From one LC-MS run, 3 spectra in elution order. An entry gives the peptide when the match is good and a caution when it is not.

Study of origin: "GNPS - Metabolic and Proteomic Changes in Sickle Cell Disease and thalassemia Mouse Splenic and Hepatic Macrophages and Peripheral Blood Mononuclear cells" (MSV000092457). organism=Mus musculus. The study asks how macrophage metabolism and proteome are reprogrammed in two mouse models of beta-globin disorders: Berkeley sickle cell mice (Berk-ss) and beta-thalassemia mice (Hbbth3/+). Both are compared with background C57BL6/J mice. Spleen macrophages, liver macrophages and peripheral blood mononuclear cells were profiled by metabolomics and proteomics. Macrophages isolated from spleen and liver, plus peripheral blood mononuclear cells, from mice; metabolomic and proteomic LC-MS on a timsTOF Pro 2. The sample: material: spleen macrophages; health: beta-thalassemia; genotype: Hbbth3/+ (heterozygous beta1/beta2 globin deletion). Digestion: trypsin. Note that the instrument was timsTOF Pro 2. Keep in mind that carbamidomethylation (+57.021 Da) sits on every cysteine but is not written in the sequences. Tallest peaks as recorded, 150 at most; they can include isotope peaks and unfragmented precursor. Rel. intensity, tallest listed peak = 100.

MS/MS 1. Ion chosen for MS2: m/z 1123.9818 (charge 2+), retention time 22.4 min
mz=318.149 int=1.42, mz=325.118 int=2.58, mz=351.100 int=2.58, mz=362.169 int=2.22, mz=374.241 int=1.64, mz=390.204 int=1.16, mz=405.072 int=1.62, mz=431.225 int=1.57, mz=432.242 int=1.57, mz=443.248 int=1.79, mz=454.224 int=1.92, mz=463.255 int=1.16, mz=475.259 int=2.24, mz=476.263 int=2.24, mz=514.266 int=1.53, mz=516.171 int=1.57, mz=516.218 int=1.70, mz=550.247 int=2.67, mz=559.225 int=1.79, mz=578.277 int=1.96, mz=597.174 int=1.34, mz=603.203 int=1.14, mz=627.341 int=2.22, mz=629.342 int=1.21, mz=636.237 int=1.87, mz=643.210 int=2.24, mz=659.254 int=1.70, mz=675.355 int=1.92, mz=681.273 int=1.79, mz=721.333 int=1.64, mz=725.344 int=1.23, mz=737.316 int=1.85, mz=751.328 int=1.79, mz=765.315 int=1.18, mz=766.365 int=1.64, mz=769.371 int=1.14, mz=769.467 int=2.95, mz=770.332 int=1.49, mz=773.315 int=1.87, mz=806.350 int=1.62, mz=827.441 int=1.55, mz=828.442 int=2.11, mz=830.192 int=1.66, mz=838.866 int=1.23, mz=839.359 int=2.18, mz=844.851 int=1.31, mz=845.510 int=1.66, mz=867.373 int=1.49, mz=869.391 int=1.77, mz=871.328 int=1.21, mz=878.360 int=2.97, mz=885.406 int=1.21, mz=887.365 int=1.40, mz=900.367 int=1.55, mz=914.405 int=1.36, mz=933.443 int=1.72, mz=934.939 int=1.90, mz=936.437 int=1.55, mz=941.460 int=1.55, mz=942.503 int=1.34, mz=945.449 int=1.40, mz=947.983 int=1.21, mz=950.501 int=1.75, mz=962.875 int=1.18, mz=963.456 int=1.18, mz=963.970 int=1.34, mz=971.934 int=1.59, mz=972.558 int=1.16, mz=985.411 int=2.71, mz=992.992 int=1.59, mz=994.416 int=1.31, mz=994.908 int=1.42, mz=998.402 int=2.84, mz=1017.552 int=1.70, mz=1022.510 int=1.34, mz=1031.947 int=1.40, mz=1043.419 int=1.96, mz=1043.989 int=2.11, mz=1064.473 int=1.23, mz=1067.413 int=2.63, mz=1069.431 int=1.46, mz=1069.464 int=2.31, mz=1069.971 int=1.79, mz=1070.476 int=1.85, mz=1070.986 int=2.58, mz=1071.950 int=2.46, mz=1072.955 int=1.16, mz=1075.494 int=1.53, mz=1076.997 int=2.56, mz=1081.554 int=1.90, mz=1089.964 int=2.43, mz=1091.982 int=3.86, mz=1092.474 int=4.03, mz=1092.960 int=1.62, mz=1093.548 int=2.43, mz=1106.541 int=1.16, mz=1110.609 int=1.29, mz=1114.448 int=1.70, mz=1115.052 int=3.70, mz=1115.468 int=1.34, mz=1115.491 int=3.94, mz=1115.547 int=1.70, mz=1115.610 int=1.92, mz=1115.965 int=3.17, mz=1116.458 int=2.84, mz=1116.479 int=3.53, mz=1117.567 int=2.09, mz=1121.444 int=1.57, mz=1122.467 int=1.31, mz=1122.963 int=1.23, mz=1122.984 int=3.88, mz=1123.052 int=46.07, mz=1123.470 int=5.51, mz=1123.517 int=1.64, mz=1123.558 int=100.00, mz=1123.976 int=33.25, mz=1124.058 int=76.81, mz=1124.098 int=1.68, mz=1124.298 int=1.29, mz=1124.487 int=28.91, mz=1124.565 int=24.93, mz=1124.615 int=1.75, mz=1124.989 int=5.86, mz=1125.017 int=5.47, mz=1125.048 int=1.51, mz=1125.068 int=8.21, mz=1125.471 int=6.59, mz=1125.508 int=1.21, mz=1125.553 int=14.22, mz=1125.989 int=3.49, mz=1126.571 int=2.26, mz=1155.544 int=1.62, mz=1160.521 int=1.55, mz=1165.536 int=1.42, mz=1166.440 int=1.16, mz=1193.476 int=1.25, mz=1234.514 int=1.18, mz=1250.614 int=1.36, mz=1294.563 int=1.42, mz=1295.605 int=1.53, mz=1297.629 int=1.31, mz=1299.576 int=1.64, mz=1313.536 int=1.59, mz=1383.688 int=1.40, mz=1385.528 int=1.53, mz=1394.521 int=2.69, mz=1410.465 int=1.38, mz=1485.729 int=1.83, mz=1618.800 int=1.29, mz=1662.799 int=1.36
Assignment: LM(+15.99)TIM(+15.99)DSMNDQELDSTDGAK
Confidence: tentative
Not ruled out: LM(+15.99)TIMDSM(+15.99)NDQELDSTDGAK (doubtful); LMTIM(+15.99)DSM(+15.99)NDQELDSTDGAK (doubtful)
Matched peaks (top candidate): 362.169 -> b3; 390.204 -> y4; 475.259 -> b4; 578.277 -> y6; 737.316 -> b6; 806.350 -> b7-H2O; 985.411 -> y18-NH3²⁺; 1067.413 -> y19²⁺; 1069.431 -> b9; 1115.468 -> p-NH3²⁺; 1123.976 -> p²⁺; 1160.521 -> y11-H2O; 1166.440 -> b10-H2O

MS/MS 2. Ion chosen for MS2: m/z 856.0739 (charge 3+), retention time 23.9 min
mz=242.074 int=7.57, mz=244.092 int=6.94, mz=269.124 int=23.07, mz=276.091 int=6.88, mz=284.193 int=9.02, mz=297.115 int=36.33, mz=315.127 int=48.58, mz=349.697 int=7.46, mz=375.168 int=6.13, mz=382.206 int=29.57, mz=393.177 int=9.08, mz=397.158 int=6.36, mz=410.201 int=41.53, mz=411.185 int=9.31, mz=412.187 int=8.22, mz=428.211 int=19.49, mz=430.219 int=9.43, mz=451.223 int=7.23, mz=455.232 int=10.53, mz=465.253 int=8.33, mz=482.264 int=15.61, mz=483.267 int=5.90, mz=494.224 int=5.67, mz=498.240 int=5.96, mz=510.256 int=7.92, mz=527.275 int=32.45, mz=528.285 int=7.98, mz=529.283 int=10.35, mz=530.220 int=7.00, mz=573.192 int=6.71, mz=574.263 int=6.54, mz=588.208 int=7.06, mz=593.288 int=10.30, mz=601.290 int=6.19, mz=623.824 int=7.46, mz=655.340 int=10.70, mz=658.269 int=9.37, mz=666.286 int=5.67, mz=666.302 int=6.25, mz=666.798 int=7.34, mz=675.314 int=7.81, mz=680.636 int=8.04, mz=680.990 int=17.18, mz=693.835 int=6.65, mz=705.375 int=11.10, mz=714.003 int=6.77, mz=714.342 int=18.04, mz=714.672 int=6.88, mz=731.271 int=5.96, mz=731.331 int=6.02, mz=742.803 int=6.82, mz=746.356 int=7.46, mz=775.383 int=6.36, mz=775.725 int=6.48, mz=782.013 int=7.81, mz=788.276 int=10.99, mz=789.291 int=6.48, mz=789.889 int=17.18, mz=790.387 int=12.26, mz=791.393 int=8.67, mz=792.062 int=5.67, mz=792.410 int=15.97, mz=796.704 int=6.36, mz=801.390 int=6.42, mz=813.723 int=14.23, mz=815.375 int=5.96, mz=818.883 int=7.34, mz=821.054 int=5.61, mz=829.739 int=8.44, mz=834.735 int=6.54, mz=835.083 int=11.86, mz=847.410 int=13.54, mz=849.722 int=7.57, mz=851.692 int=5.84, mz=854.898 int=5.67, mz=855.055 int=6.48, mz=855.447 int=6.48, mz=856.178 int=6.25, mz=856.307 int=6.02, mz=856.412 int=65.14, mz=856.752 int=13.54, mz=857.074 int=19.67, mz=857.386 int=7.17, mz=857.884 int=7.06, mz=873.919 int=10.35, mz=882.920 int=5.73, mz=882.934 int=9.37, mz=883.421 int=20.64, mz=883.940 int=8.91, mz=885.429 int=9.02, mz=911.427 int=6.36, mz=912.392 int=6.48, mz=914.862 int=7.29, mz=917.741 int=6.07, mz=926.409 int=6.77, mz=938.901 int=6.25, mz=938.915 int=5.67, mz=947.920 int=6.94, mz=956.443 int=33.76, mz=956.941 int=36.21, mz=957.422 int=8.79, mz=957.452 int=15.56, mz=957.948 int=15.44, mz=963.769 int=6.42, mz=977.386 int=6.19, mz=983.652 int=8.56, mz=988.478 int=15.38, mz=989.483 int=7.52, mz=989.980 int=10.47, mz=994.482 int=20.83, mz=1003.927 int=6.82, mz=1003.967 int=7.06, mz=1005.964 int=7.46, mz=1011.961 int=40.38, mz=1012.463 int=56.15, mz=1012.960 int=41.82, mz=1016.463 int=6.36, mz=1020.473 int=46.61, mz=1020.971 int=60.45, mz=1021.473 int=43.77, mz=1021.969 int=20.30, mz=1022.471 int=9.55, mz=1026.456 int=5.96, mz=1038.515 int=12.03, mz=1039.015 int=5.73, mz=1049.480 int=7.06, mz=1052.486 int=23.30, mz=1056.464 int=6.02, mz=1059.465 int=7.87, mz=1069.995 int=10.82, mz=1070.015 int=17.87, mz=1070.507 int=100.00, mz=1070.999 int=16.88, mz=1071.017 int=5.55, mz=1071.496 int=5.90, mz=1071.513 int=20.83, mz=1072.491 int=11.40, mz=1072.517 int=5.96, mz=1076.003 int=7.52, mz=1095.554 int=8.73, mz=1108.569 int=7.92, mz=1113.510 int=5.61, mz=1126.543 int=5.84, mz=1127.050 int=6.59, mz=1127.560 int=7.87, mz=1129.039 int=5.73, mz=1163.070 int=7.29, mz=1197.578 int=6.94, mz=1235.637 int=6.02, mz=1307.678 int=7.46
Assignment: ENALVQM(+15.99)ADGSQAQLAMSHLNGHK
Confidence: confident
Matched peaks: 244.092 -> b2; 297.115 -> b3-H2O; 315.127 -> b3; 375.168 -> internal VQM(+15.99); 410.201 -> b4-H2O; 411.185 -> b4-NH3; 428.211 -> b4; 455.232 -> y4; 510.256 -> b5-NH3; 527.275 -> b5; 655.340 -> b6; 705.375 -> y6; 775.383 -> y7-NH3; 789.889 -> y15²⁺; 790.387 -> y15²⁺+i; 792.410 -> y7; 834.735 -> p-CH4SO³⁺; 847.410 -> y16²⁺; 873.919 -> y17-H2O²⁺; 882.934 -> y17²⁺; 947.920 -> y18-NH3²⁺; 956.443 -> y18²⁺; 956.941 -> y18²⁺+i; 994.482 -> y9; 1011.961 -> y19-NH3²⁺; 1012.463 -> y19-NH3²⁺+i; 1012.960 -> y19-NH3²⁺+2i; 1020.473 -> y19²⁺; 1020.971 -> y19²⁺+i; 1021.473 -> y19²⁺+2i; 1021.969 -> y19²⁺+3i; 1070.015 -> y20²⁺; 1113.510 -> b21²⁺; 1126.543 -> y21²⁺; 1127.050 -> y21²⁺+i; 1127.560 -> y21²⁺+2i; 1235.637 -> y11

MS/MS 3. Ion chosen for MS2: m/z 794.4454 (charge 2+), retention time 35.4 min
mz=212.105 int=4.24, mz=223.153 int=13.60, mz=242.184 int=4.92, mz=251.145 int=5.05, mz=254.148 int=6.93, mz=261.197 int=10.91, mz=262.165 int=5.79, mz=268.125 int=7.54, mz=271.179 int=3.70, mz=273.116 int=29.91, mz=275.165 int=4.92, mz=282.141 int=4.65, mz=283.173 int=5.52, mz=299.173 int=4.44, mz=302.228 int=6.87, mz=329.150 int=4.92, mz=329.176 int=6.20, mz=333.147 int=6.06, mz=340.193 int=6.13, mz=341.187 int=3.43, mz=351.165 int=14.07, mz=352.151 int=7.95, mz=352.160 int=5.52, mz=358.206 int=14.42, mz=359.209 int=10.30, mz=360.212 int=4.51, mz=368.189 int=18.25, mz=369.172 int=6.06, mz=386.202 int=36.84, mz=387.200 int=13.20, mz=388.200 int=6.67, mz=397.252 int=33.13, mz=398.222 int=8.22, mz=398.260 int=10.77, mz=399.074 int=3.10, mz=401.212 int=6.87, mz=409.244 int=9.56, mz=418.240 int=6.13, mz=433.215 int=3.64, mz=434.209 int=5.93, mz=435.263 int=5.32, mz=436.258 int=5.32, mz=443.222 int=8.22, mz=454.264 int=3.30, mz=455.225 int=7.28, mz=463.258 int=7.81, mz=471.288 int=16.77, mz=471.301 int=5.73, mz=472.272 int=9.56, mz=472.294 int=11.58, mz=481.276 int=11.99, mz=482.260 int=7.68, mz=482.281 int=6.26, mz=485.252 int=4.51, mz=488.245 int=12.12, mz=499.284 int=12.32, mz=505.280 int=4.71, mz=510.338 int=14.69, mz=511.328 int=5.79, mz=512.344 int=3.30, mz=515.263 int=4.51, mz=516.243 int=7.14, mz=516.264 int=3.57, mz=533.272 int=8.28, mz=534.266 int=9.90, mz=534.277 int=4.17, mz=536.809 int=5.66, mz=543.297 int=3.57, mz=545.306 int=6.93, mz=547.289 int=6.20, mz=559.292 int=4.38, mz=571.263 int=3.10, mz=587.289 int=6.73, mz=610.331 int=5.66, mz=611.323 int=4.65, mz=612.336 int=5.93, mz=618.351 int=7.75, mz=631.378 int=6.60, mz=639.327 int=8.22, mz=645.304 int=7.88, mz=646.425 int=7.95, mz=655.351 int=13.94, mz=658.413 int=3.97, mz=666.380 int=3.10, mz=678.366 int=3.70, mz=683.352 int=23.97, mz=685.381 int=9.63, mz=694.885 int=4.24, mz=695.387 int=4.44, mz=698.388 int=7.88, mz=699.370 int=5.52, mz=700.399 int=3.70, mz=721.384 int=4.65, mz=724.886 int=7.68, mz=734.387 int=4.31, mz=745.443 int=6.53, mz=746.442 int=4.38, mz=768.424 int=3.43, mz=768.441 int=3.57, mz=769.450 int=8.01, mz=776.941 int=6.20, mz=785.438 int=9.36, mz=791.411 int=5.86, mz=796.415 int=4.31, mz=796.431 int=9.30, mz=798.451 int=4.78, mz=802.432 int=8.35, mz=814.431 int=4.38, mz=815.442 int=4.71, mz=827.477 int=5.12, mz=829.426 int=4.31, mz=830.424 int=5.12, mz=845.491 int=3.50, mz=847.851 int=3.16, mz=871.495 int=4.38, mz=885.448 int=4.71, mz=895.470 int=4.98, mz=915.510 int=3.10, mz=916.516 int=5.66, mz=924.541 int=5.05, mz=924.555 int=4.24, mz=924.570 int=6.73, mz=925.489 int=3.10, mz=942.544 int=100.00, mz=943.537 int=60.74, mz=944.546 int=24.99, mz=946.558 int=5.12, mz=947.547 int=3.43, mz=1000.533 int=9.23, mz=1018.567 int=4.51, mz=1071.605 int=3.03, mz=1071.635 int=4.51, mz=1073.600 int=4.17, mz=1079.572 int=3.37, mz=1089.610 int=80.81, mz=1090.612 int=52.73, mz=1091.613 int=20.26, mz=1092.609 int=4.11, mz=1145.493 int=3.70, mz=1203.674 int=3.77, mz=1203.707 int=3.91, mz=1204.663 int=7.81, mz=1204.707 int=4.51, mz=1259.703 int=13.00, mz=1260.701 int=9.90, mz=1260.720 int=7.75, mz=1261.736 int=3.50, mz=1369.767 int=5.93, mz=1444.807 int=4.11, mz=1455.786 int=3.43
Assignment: LSQGIFPTSFIHLK
Confidence: confident
Matched peaks: 242.184 -> y2-H2O; 273.116 -> internal SQG; 329.176 -> b3; 358.206 -> a4; 368.189 -> b4-H2O; 369.172 -> b4-NH3; 386.202 -> b4; 397.252 -> y3; 463.258 -> y8-NH3²⁺; 471.288 -> a5; 481.276 -> b5-H2O; 482.260 -> b5-NH3; 482.281 -> b5-H2O+i; 499.284 -> b5; 510.338 -> y4; 545.306 -> y9²⁺; 683.352 -> internal PTSFIH; 685.381 -> y12-H2O²⁺; 721.384 -> b13²⁺; 785.438 -> p-H2O²⁺; 827.477 -> y7-H2O; 845.491 -> y7; 924.541 -> y8-H2O; 942.544 -> y8; 1071.605 -> y9-H2O; 1089.610 -> y9; 1090.612 -> y9+i; 1091.613 -> y9+2i; 1092.609 -> y9+3i; 1259.703 -> y11; 1260.701 -> y11+i; 1369.767 -> y12-H2O